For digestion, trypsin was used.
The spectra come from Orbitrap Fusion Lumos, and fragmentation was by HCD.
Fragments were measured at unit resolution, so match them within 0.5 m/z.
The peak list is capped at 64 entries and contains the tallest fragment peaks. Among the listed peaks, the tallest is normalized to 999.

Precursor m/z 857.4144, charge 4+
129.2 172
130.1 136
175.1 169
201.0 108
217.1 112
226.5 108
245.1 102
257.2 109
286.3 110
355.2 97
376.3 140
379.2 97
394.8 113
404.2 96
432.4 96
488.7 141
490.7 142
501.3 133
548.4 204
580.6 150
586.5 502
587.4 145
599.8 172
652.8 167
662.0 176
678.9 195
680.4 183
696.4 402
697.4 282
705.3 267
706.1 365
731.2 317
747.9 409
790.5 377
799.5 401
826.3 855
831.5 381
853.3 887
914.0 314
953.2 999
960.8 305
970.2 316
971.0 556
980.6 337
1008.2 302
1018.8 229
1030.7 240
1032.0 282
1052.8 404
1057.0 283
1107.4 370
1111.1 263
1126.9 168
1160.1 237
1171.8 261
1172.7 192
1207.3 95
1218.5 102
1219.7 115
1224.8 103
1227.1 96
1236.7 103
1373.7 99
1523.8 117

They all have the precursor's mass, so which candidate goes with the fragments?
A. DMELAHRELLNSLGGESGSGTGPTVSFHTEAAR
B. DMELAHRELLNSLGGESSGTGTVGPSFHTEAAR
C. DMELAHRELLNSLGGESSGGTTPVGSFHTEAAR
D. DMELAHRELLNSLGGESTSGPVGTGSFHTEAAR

Final answer: C, DMELAHRELLNSLGGESSGGTTPVGSFHTEAAR. The number of matched b and y ions is 14 for A, 16 for B, 19 for C and 15 for D.

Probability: 99%
Interpreted peaks: y20^2+ = 953.2; y11^2+ = 586.5; y22^2+ = 1052.8; y7 = 831.5; b14^2+ = 790.5; y29^3+ = 980.6; b12^2+ = 705.3; y11 = 1171.8; b20-18^2+ = 1018.8; b9^2+ = 548.4; y11 isotope = 1172.7; b11^2+ = 662.0; y1 = 175.1; b3 = 376.3; y13 = 1373.7; b24^2+ = 1227.1